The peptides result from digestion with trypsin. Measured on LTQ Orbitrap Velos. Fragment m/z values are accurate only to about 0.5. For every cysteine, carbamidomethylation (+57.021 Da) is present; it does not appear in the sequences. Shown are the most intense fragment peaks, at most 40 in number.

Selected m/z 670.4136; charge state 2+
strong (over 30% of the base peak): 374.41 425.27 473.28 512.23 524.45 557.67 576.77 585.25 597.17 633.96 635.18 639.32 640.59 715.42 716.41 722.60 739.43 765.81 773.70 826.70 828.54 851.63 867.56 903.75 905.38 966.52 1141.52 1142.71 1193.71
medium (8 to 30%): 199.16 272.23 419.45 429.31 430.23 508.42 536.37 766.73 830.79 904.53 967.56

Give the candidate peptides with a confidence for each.
VVAELLELVNLK
Certainty: 99%

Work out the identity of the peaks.
b2 = 199.16 | y3 = 374.41 | y4 = 473.28 | b5 = 512.23 | y6 = 715.42 | y6 13C = 716.41 | y7 = 828.54 | b8 = 867.56 | b9 = 966.52 | b9 13C = 967.56 | y10 = 1141.52 | b11 = 1193.71

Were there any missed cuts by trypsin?
No site was missed.

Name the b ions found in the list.
b2, b5, b8, b9 and b11.

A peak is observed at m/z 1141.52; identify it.
m/z: 1141.52 | Ion: y10 | Description: the last 10 residues (AELLELVNLK), charge 1+

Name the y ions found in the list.
y3, y4, y6, y7 and y10.